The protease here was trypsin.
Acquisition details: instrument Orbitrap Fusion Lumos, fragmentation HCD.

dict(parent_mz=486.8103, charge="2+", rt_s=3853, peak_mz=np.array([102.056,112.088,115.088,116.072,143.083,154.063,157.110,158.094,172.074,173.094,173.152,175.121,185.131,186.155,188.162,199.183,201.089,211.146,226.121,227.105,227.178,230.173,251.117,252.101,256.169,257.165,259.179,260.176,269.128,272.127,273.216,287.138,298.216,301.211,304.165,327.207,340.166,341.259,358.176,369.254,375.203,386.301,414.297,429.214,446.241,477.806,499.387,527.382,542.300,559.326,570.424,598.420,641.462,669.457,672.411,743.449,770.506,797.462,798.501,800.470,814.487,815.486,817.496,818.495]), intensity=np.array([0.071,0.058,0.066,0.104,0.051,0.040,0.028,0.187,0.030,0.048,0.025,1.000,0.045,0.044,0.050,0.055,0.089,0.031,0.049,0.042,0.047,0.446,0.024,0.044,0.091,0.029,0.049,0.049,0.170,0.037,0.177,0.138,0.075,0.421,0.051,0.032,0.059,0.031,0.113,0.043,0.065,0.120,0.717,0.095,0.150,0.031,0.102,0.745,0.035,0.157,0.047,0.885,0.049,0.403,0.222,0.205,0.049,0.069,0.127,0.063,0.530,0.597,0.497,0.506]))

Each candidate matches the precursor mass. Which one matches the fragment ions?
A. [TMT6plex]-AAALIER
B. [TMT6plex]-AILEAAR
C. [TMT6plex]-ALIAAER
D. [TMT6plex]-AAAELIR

Option C, [TMT6plex]-ALIAAER. Matched fragment ions of the b and y series: 6 for A, 8 for B, 12 for C and 4 for D.

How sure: probable
Fragment ions:
175.121 y1
304.165 y2
375.203 y3
446.241 y4
559.326 y5
672.411 y6
301.211 b1
414.297 b2
527.382 b3
598.420 b4
669.457 b5
798.501 b6
157.110 y1-H2O
158.094 y1-NH3
287.138 y2-NH3
358.176 y3-NH3
429.214 y4-NH3
542.300 y5-NH3
273.216 a1
386.301 a2
499.387 a3
570.424 a4
641.462 a5
770.506 a6
477.806 p-H2O^2
115.088 int AA-CO
143.083 int AA
173.094 int AE-CO
185.131 int IA
199.183 int LI-CO
201.089 int AE
227.178 int LI
256.169 int IAA
272.127 int AAE
298.216 int LIA
369.254 int LIAA
102.056 Imm-E
112.088 Imm-R-NH3
230.173 cleaved tag